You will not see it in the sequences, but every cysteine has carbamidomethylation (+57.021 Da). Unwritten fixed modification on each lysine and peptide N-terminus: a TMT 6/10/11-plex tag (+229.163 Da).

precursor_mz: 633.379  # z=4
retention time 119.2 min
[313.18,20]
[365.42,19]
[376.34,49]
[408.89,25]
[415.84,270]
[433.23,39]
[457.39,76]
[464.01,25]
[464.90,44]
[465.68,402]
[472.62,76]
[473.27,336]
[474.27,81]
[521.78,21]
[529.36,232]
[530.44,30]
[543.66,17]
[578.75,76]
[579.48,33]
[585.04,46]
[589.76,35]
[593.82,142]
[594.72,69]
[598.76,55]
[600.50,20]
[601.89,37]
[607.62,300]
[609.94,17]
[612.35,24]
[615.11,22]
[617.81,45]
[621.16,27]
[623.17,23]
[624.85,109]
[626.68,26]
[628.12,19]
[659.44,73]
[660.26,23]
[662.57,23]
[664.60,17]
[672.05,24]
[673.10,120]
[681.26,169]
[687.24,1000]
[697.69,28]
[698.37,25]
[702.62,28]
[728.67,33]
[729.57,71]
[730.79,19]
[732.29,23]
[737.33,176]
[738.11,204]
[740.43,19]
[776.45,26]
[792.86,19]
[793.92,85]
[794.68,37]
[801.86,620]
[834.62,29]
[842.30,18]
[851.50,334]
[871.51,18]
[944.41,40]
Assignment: VSALESQIEMGNIVKPK - 99%
Mods: only the fixed ones | Bonds covered: 10 of 16 | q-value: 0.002 | Source protein: Reticulon-4 (Rtn4, Q99P72) | Protein's organism: Mus musculus | Measured neutral mass: 2529.487 Da | Order taken from the database: V1-L4, S6-Q7, G11-I13
Peak annotations: 376.34: y1, 415.84: y3^2, 465.68: y4^2, 473.27: y2, 474.27: y2 iso1, 529.36: b8^2, 593.82: b9^2, 600.50: b4, 607.62: y7^2, 673.10: y8^2, 729.57: b5, 737.33: y9^2, 793.92: y10^2, 801.86: b13^2, 944.41: b7

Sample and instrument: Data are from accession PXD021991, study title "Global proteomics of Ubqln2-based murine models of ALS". Species in the dataset: Homo sapiens and Mus musculus. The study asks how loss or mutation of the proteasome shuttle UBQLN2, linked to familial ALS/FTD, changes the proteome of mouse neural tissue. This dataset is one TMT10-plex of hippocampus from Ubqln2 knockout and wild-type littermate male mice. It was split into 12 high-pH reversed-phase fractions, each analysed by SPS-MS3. Sample conditions: material: hippocampus; tmt channels: Ubqln2 knockout and wild type littermates mixed; method: TMT10-plex SPS-MS3, Orbitrap Fusion; fraction: 2. Proteins were subjected to digestion with trypsin. How were the ions fragmented? By CID. Fragment masses are of low resolution, good to about 0.5 m/z.